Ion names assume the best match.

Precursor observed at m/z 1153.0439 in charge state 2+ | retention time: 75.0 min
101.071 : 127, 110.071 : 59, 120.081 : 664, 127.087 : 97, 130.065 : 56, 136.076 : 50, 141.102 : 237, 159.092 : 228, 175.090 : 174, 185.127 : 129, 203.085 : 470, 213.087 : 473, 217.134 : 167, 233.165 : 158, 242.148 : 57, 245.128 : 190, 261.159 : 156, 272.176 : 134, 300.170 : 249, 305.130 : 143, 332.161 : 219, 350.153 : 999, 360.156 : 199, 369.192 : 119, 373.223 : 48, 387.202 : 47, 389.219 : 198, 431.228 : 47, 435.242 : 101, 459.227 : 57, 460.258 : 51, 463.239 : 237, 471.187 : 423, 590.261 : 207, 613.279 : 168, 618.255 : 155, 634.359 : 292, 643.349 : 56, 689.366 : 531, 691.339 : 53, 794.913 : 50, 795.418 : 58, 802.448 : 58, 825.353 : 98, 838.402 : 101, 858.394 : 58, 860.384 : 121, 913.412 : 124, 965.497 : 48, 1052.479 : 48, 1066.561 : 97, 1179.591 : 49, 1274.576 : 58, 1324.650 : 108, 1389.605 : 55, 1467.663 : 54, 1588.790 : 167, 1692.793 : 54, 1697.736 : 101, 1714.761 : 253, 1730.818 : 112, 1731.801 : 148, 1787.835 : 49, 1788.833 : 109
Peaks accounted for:
imm Q 101.071
imm F 120.081
a2 175.090
b2 203.085
b3 350.153
y3 389.219
a4 435.242
b4 463.239
y6 691.339
y7 838.402
y16-NH3++ 913.412
y12 1389.605
b13 1467.663
y15-NH3 1697.736
y15 1714.761
Candidates: {"AMFLQPDLDSLVDFSTNNQK with a sodium ion in place of a proton (+21.982 Da) (unlocalised)": "40%"}

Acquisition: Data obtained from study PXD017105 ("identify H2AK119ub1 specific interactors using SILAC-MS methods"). Species sampled: Homo sapiens. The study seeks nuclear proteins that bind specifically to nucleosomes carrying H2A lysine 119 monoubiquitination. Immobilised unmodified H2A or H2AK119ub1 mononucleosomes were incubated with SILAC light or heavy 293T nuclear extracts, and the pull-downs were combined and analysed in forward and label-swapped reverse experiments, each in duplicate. Recorded for this sample: strain: HEK293T; material: nuclear extract pull-down; extract: mononucleosome pull-down, in-gel digest; bait: H2AK119ub1 mononucleosome and unmodified H2A mononucleosome mixed. Digestion enzyme: trypsin. The peptide ions were fragmented by HCD; the mass spectrometer was Q Exactive.